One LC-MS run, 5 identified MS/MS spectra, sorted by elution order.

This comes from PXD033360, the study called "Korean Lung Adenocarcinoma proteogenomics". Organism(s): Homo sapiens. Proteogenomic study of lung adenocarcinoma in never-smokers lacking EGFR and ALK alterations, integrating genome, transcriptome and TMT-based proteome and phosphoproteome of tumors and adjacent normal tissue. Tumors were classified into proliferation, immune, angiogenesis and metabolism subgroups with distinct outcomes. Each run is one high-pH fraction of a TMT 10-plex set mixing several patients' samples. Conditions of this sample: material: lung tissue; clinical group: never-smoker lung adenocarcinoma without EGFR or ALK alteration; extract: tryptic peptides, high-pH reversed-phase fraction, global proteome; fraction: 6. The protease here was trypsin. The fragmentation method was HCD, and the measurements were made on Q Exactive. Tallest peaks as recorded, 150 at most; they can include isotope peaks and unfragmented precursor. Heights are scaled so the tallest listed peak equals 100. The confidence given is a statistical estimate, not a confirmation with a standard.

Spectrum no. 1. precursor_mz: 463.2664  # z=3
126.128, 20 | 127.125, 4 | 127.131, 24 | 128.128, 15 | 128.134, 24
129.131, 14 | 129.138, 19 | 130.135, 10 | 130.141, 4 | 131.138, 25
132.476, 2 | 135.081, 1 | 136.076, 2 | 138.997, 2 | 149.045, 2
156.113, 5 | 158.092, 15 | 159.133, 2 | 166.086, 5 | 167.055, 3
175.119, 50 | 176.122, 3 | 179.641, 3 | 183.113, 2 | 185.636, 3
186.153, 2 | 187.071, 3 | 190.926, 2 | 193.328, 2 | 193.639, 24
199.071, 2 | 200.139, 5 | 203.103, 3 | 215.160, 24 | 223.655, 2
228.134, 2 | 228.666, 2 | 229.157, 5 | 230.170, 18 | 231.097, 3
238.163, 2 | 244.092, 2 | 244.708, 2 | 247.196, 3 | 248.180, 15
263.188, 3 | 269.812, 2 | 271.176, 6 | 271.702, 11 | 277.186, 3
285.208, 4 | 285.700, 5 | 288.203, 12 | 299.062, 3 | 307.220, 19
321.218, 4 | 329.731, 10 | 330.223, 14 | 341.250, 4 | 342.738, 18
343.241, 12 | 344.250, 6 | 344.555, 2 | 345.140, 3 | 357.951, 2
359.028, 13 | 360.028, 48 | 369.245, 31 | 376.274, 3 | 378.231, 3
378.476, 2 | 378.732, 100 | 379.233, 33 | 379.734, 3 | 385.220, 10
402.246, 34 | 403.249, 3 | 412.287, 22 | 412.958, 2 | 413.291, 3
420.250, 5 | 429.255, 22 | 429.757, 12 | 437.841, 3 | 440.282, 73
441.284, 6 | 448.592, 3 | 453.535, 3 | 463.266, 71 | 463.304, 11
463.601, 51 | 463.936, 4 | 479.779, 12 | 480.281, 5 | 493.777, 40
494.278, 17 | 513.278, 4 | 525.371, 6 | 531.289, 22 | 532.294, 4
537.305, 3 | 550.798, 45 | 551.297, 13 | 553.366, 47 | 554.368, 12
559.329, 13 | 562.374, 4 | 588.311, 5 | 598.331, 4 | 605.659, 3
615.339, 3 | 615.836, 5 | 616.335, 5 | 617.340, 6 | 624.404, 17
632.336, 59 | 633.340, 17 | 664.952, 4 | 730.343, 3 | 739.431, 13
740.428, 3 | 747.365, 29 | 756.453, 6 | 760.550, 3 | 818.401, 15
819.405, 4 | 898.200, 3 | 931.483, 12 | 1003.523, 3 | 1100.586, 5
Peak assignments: 175.12 (y1 +R), 288.20 (y2 +L), 402.25 (y3 +N), 531.29 (y4 +E), 632.34 (y5 +T), 747.37 (y6 +D), 818.40 (y7 +A), 931.48 (y8 +L), 193.64 (b1^2 +[TMT6plex]-R), 229.16 (b2^2 +A), 285.70 (b3^2 +L), 321.22 (b4^2 +A), 756.45 (b5 +D), 378.73 (b5^2), 429.26 (b6^2 +T), 493.78 (b7^2 +E), 1100.59 (b8 +N), 550.80 (b8^2), 158.09 (y1-17), 271.18 (y2-17), 385.22 (y3-17), 513.28 (y4-18), 730.34 (y6-17), 440.28 (b2-17), 553.37 (b3-17), 277.19 (b3-17^2), 624.40 (b4-17), 739.43 (b5-17), 420.25 (b6-18^2), 598.33 (b9-18^2), 463.27 (p^3), 187.07 (internal AD), 200.14 (internal NL-28), 203.10 (internal TE-28), 228.13 (internal NL), 231.10 (internal TE), 244.09 (internal EN), 345.14 (internal TEN), 230.17 (cleaved tag), 126.13 (reporter), 127.13 (reporter), 127.13 (reporter), 128.13 (reporter), 128.13 (reporter), 129.13 (reporter), 129.14 (reporter), 130.14 (reporter), 130.14 (reporter), 131.14 (reporter), 176.12 (y1+i), 379.23 (b5^2+i), 379.73 (b5^2+2i), 403.25 (y3+i), 429.76 (b6^2+i), 441.28 (b2-17+i), 463.60 (p^3+i), 463.94 (p^3+2i), 494.28 (b7^2+i), 532.29 (y4+i), 551.30 (b8^2+i), 554.37 (b3-17+i), 633.34 (y5+i), 740.43 (b5-17+i), 819.41 (y7+i)
Interpretation: [TMT6plex]-RALADTENLR
Est. probability: 0.99

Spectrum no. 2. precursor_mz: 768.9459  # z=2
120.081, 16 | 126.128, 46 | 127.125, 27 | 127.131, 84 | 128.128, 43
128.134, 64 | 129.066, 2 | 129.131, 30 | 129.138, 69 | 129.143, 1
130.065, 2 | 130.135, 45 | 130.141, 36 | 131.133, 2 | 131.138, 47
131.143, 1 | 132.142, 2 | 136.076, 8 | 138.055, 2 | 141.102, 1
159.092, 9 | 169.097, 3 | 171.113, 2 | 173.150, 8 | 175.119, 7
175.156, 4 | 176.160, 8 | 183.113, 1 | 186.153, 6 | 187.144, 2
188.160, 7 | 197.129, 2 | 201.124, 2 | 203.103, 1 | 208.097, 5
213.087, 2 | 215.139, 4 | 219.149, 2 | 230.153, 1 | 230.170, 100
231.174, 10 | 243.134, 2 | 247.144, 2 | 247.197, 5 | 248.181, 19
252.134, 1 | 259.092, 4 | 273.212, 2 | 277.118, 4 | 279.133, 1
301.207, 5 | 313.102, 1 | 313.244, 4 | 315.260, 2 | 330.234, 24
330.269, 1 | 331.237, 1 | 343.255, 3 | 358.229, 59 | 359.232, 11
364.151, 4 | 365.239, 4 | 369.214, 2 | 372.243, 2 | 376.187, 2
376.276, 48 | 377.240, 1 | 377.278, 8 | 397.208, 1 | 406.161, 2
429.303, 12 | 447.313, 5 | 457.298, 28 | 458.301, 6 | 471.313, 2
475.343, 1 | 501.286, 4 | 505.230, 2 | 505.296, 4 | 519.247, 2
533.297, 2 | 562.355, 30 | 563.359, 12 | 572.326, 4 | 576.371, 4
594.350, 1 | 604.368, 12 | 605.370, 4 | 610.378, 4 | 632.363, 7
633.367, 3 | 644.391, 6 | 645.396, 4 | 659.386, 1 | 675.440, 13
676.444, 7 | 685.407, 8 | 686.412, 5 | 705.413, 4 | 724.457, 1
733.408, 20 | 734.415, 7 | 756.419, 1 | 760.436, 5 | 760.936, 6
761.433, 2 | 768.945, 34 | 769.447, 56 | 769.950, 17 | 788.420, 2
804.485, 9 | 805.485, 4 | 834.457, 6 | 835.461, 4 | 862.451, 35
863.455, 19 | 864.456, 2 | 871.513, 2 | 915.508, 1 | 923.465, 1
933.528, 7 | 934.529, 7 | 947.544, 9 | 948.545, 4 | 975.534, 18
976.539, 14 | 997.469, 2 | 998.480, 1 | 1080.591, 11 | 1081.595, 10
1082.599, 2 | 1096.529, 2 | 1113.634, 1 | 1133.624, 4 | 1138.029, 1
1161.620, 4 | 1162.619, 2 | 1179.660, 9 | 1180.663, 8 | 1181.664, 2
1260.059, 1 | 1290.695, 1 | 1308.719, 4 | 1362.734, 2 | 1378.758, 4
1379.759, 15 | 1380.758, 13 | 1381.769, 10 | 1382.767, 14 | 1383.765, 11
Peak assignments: 376.28 (y1 +K[TMT6plex]), 562.36 (y2 +W), 675.44 (y3 +L), 804.49 (y4 +E), 933.53 (y5 +E), 1080.59 (y6 +F), 1179.66 (y7 +V), 358.23 (b1 +[TMT6plex]-Q), 457.30 (b2 +V), 604.37 (b3 +F), 733.41 (b4 +E), 862.45 (b5 +E), 975.53 (b6 +L), 1161.62 (b7 +W), 915.51 (y5-18), 330.23 (a1), 429.30 (a2), 576.37 (a3), 705.41 (a4), 834.46 (a5), 947.54 (a6), 1133.62 (a7), 760.44 (p-17^2), 768.95 (p^2), 215.14 (internal EL-28), 219.15 (internal VF-28), 243.13 (internal EL), 247.14 (internal VF), 259.09 (internal EE), 277.12 (internal FE), 376.19 (internal VFE), 406.16 (internal FEE), 505.23 (internal VFEE), 519.25 (internal FEEL), 120.08 (imm(F)), 159.09 (imm(W)), 230.17 (cleaved tag), 126.13 (reporter), 127.13 (reporter), 127.13 (reporter), 128.13 (reporter), 128.13 (reporter), 129.13 (reporter), 129.14 (reporter), 129.14 (reporter), 130.14 (reporter), 130.14 (reporter), 131.13 (reporter), 131.14 (reporter), 131.14 (reporter), 132.14 (reporter+i), 231.17 (cleaved tag+i), 331.24 (a1+i), 359.23 (b1+i), 377.28 (y1+i), 458.30 (b2+i), 563.36 (y2+i), 605.37 (b3+i), 676.44 (y3+i), 734.42 (b4+i), 760.94 (p-17^2+i), 761.43 (p-17^2+2i), 769.45 (p^2+i), 769.95 (p^2+2i), 805.49 (y4+i), 835.46 (a5+i), 863.46 (b5+i), 864.46 (b5+2i), 934.53 (y5+i), 948.55 (a6+i), 976.54 (b6+i), 1081.60 (y6+i), 1082.60 (y6+2i), 1162.62 (b7+i), 1180.66 (y7+i), 1181.66 (y7+2i)
Interpretation: [TMT6plex]-QVFEELWK[TMT6plex]
Est. probability: 0.99

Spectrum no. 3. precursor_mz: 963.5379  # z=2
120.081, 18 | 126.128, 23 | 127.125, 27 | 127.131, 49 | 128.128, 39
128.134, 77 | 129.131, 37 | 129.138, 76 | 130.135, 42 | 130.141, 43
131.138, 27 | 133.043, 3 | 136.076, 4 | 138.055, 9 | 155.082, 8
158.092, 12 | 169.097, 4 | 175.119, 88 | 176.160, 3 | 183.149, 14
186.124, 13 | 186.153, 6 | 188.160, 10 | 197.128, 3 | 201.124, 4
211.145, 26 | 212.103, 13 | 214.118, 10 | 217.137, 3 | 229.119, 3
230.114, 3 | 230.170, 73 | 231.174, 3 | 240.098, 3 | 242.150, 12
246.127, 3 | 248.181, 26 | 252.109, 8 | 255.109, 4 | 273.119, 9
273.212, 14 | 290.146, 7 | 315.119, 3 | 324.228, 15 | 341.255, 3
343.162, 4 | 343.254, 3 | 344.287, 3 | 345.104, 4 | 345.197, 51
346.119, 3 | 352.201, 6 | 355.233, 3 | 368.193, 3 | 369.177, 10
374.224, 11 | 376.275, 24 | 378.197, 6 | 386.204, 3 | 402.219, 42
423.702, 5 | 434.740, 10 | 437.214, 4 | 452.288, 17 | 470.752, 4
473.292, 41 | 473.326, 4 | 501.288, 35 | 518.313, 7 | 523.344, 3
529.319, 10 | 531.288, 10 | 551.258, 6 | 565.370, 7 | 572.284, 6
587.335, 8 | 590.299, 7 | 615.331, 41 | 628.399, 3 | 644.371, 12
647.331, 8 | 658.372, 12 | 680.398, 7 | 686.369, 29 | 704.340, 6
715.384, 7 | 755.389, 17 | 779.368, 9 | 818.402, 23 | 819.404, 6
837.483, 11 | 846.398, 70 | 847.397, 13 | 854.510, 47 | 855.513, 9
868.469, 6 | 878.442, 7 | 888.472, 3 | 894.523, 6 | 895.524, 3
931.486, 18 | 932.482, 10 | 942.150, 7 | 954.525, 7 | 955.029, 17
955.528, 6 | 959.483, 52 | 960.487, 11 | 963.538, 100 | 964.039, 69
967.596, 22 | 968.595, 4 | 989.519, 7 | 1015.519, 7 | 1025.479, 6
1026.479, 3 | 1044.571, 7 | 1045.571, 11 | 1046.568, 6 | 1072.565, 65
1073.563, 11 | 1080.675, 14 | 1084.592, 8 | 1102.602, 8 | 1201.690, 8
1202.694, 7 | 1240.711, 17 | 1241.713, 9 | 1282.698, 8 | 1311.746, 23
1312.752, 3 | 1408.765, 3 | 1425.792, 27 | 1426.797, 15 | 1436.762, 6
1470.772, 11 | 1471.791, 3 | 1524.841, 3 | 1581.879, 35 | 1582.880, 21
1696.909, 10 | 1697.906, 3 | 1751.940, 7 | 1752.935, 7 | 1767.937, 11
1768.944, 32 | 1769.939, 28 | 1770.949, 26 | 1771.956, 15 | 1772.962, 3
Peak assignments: 175.12 (y1 +R), 290.15 (y2 +D), 531.29 (y4 +QI), 644.37 (y5 +L), 854.51 (y7 +PL), 967.60 (y8 +L), 1080.68 (y9 +I), 1240.71 (y10 +C[Carbamidomethyl]), 1311.75 (y11 +A), 1425.79 (y12 +N), 1581.88 (y14 +GV), 345.20 (b1 +[TMT6plex]-D), 402.22 (b2 +G), 501.29 (b3 +V), 615.33 (b4 +N), 686.37 (b5 +A), 846.40 (b6 +C[Carbamidomethyl]), 959.48 (b7 +I), 1072.57 (b8 +L), 1282.70 (b10 +PL), 158.09 (y1-17), 273.12 (y2-17), 386.20 (y3-17), 837.48 (y7-17), 1408.77 (y12-17), 374.22 (a2), 473.29 (a3), 587.34 (a4), 658.37 (a5), 818.40 (a6), 931.49 (a7), 1044.57 (a8), 954.53 (p-18^2), 955.03 (p-17^2), 963.54 (p^2), 183.15 (internal LP-28), 186.12 (internal VN-28), 201.12 (internal ID-28), 211.15 (internal LP), 214.12 (internal VN), 229.12 (internal ID), 242.15 (internal LQ), 324.23 (internal ILP), 346.12 (internal NAC[Carbamidomethyl]), 355.23 (internal LLQ), 452.29 (internal PLLQ), 565.37 (internal PLLQI), 680.40 (internal PLLQID), 133.04 (imm(C(cam))), 230.17 (cleaved tag), 126.13 (reporter), 127.13 (reporter), 127.13 (reporter), 128.13 (reporter), 128.13 (reporter), 129.13 (reporter), 129.14 (reporter), 130.14 (reporter), 130.14 (reporter), 131.14 (reporter), 231.17 (cleaved tag+i), 819.40 (a6+i), 847.40 (b6+i), 855.51 (y7+i), 932.48 (a7+i), 955.53 (p-17^2+i), 960.49 (b7+i), 964.04 (p^2+i), 968.60 (y8+i), 1073.56 (b8+i), 1241.71 (y10+i), 1312.75 (y11+i), 1426.80 (y12+i), 1582.88 (y14+i)
Interpretation: [TMT6plex]-DGVNAC[Carbamidomethyl]ILPLLQIDR
Est. probability: 0.99

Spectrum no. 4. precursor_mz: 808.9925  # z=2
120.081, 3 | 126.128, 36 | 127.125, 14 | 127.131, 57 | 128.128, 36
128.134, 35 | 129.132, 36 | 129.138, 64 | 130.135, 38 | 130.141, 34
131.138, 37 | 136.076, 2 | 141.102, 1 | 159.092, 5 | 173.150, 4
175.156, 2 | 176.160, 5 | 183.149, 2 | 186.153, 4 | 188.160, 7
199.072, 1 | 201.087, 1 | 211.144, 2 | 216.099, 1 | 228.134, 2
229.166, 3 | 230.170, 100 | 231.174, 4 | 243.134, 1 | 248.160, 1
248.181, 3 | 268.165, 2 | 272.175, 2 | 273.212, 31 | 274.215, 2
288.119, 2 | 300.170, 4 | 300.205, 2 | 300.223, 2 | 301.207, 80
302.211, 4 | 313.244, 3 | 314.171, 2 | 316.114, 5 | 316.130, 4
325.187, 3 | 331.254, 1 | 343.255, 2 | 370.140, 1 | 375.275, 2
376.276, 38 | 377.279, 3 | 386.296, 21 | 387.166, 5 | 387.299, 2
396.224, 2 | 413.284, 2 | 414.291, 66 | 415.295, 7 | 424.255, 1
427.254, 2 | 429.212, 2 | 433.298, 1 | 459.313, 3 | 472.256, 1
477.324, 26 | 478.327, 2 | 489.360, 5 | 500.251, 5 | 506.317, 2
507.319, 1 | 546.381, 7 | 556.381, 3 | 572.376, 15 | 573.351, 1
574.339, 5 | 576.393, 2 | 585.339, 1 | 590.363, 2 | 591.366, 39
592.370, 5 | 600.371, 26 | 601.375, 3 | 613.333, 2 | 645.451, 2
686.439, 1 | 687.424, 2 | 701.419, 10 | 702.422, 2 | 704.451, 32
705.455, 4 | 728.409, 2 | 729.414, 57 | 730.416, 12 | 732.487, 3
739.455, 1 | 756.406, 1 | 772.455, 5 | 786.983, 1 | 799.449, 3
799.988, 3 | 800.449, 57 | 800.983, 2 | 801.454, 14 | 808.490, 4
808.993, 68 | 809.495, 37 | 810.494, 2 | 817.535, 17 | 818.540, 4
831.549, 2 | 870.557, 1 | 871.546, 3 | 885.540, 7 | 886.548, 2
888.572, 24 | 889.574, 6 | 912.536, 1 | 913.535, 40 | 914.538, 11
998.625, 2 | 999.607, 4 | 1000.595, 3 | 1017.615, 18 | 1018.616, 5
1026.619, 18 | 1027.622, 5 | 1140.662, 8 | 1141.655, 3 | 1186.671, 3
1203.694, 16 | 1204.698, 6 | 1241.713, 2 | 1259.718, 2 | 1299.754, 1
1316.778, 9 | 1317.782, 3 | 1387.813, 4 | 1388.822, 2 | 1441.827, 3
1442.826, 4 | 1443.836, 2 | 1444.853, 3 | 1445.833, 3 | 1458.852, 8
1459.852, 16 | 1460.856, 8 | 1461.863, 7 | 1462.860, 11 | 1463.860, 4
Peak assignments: 376.28 (y1 +K[TMT6plex]), 477.32 (y2 +T), 591.37 (y3 +N), 704.45 (y4 +L), 817.54 (y5 +L), 888.57 (y6 +A), 1017.62 (y7 +E), 1203.69 (y8 +W), 1316.78 (y9 +L), 301.21 (b1 +[TMT6plex]-A), 414.29 (b2 +L), 600.37 (b3 +W), 729.41 (b4 +E), 800.45 (b5 +A), 913.54 (b6 +L), 1026.62 (b7 +L), 1140.66 (b8 +N), 1241.71 (b9 +T), 459.31 (y2-18), 573.35 (y3-18), 574.34 (y3-17), 686.44 (y4-18), 687.42 (y4-17), 870.56 (y6-18), 871.55 (y6-17), 999.61 (y7-18), 1000.60 (y7-17), 1186.67 (y8-17), 1299.75 (y9-17), 273.21 (a1), 386.30 (a2), 572.38 (a3), 701.42 (a4), 772.46 (a5), 885.54 (a6), 998.63 (a7), 799.99 (p-18^2), 808.99 (p^2), 201.09 (internal EA), 216.10 (internal NT), 228.13 (internal LN), 272.18 (internal LW-28), 300.17 (internal LW), 314.17 (internal EAL), 316.13 (internal WE), 387.17 (internal WEA), 427.25 (internal EALL), 429.21 (internal LWE), 500.25 (internal LWEA), 159.09 (imm(W)), 230.17 (cleaved tag), 126.13 (reporter), 127.13 (reporter), 127.13 (reporter), 128.13 (reporter), 128.13 (reporter), 129.13 (reporter), 129.14 (reporter), 130.14 (reporter), 130.14 (reporter), 131.14 (reporter), 231.17 (cleaved tag+i), 274.22 (a1+i), 302.21 (b1+i), 377.28 (y1+i), 387.30 (a2+i), 415.30 (b2+i), 478.33 (y2+i), 592.37 (y3+i), 601.38 (b3+i), 702.42 (a4+i), 705.46 (y4+i), 730.42 (b4+i), 801.45 (b5+i), 809.50 (p^2+i), 818.54 (y5+i), 886.55 (a6+i), 889.57 (y6+i), 914.54 (b6+i), 1018.62 (y7+i), 1027.62 (b7+i), 1204.70 (y8+i), 1317.78 (y9+i)
Interpretation: [TMT6plex]-ALWEALLNTK[TMT6plex]
Est. probability: 0.99

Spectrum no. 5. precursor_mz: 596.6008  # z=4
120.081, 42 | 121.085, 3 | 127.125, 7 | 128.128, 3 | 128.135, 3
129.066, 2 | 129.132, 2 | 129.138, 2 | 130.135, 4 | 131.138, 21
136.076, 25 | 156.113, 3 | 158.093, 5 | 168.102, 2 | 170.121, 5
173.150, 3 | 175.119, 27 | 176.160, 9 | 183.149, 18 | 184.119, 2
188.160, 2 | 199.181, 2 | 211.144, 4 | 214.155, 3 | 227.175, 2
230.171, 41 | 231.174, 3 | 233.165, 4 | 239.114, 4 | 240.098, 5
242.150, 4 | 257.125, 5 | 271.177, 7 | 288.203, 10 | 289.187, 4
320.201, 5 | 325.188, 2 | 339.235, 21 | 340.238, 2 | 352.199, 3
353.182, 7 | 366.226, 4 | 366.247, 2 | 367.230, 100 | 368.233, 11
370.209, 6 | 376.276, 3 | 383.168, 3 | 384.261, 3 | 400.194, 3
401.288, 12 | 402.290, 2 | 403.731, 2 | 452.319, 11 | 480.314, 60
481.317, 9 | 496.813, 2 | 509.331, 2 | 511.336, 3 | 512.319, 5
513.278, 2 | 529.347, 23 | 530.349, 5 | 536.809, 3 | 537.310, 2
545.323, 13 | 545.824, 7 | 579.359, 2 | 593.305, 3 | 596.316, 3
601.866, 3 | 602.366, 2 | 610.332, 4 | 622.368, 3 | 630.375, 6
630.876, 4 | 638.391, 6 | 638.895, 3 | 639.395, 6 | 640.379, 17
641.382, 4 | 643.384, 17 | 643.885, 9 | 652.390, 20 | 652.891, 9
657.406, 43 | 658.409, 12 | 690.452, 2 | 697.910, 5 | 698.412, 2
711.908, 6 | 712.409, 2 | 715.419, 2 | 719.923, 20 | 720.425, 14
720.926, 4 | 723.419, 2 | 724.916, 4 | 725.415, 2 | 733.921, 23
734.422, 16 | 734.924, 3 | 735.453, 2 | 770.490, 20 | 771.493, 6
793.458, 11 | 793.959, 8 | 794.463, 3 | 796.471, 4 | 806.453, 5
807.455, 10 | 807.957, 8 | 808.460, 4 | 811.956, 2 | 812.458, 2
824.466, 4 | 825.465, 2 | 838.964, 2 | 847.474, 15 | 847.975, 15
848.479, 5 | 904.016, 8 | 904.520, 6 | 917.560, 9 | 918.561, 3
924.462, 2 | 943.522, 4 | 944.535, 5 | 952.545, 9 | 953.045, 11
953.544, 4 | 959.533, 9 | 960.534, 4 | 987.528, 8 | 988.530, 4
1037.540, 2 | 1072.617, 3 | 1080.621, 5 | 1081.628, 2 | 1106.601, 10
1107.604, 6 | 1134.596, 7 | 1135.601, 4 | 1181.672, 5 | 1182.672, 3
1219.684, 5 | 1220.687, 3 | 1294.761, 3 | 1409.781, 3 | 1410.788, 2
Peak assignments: 175.12 (y1 +R), 288.20 (y2 +L), 401.29 (y3 +L), 529.35 (y4 +Q), 657.41 (y5 +Q), 770.49 (y6 +I), 917.56 (y7 +F), 1080.62 (y8 +Y), 1181.67 (y9 +T), 1294.76 (y10 +I), 1409.78 (y11 +D), 811.96 (y13^2 +GR), 847.47 (y14^2 +A), 904.02 (y15^2 +I), 952.55 (y16^2 +P), 367.23 (b1 +[TMT6plex]-H), 184.12 (b1^2), 480.31 (b2 +I), 289.19 (b3^2 +P), 690.45 (b4 +I), 545.32 (b8^2), 601.87 (b9^2 +I), 652.39 (b10^2 +T), 733.92 (b11^2 +Y), 807.46 (b12^2 +F), 158.09 (y1-17), 271.18 (y2-17), 384.26 (y3-17), 511.34 (y4-18), 512.32 (y4-17), 640.38 (y5-17), 838.96 (y14-17^2), 1072.62 (b8-17), 536.81 (b8-17^2), 643.38 (b10-18^2), 724.92 (b11-18^2), 339.24 (a1), 452.32 (a2), 129.07 (internal AG), 183.15 (internal IP-28), 199.18 (internal LL-28), 211.14 (internal IP), 214.16 (internal IQ-28), 227.18 (internal LL), 242.15 (internal IQ), 257.13 (internal QQ), 370.21 (internal IQQ), 400.19 (internal AGRD), 610.33 (internal PIAGRD), 120.08 (imm(F)), 136.08 (imm(Y)), 230.17 (cleaved tag), 127.13 (reporter), 128.13 (reporter), 128.14 (reporter), 129.13 (reporter), 129.14 (reporter), 130.14 (reporter), 131.14 (reporter), 121.09 (imm(F)+i), 231.17 (cleaved tag+i), 340.24 (a1+i), 368.23 (b1+i), 402.29 (y3+i), 481.32 (b2+i), 530.35 (y4+i), 537.31 (b8-17^2+i), 545.82 (b8^2+i), 602.37 (b9^2+i), 641.38 (y5-17+i), 643.89 (b10-18^2+i), 652.89 (b10^2+i), 658.41 (y5+i), 725.42 (b11-18^2+i), 734.42 (b11^2+i), 734.92 (b11^2+2i), 771.49 (y6+i), 807.96 (b12^2+i), 808.46 (b12^2+2i), 812.46 (y13^2+i), 847.98 (y14^2+i), 848.48 (y14^2+2i), 904.52 (y15^2+i), 918.56 (y7+i), 953.05 (y16^2+i), 953.54 (y16^2+2i), 1081.63 (y8+i), 1182.67 (y9+i), 1410.79 (y11+i)
Interpretation: [TMT6plex]-HIPIAGRDITYFIQQLLR
Est. probability: 0.99